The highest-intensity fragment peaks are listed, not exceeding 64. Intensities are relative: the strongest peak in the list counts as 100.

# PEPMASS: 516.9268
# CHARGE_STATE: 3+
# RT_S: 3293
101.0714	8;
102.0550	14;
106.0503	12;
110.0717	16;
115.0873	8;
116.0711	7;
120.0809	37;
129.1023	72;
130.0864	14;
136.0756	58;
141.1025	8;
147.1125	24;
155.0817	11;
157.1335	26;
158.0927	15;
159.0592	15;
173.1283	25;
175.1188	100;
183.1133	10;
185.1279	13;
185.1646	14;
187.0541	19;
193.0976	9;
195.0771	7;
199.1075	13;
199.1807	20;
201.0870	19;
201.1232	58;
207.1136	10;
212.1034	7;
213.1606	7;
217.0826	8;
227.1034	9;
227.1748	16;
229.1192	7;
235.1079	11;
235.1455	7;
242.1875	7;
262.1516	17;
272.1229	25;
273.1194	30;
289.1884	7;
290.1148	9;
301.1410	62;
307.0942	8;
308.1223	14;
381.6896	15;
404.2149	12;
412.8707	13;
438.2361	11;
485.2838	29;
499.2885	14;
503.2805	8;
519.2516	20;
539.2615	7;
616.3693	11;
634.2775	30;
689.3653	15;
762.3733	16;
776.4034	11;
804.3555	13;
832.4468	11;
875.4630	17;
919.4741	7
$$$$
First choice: NPEAYVLKDQESR
Assignment confidence: 99%
Formula: C66H105N19O24
Calculated mass: 1547.7580 Da
Explained intensity: 29%
Cleavages seen: 7 of 12
Precursor neutral mass: 1547.759 Da
Stretches of unproven order: N1-P2, E3-V6, Q10-E11
Fragment assignments:
| m/z | ion |
|---|---|
| 175.1188 | y1 |
| 262.1516 | y2 |
| 519.2516 | y4 |
| 634.2775 | y5 |
| 762.3733 | y6 |
| 381.6896 | y6²⁺ |
| 875.4630 | y7 |
| 438.2361 | y7²⁺ |
| 212.1034 | b2 |
| 158.0927 | y1-NH3 |
| 195.0771 | b2-NH3 |
| 101.0714 | Q immonium |
| 102.0550 | E immonium |
| 136.0756 | Y immonium |

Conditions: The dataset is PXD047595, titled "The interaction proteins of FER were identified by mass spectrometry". The sample analysed here came from Arabidopsis thaliana. The proteins had been digested by trypsin. MS/MS on Q Exactive Plus, fragmentation by HCD.